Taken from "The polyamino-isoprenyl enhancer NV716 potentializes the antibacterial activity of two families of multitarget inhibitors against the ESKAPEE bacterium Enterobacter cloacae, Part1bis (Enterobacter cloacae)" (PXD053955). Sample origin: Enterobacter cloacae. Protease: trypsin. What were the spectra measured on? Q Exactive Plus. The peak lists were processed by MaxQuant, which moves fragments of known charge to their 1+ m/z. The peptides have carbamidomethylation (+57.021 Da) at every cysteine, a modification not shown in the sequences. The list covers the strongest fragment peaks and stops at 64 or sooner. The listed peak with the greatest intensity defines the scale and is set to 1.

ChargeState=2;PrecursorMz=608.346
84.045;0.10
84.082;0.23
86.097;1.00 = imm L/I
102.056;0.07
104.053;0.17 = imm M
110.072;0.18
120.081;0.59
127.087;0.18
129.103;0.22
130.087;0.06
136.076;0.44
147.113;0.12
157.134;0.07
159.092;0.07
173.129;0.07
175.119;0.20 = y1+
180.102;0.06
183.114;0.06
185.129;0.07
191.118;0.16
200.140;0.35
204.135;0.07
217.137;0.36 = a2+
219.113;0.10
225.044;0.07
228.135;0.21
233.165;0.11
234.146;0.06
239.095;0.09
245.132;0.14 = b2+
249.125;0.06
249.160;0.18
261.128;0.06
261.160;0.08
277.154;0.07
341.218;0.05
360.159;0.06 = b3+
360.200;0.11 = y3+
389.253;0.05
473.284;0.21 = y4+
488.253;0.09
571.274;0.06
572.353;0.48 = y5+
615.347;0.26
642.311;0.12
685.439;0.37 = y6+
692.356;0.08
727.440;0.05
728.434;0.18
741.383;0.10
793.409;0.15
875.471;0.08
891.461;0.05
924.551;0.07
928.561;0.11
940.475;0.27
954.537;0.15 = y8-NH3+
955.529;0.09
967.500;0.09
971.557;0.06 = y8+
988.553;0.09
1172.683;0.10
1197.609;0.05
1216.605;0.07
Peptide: MLDK(carb)IVIANR, probable
PTMs: carbamylation on K4
Molecular formula: C52H94N16O15S
Calculated mass: 1214.6805 Da
Intensity explained: 34%
Backbone bonds with an ion: 7 of 9
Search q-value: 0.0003
Residues the ladder does not order: M1-L2, A8-N9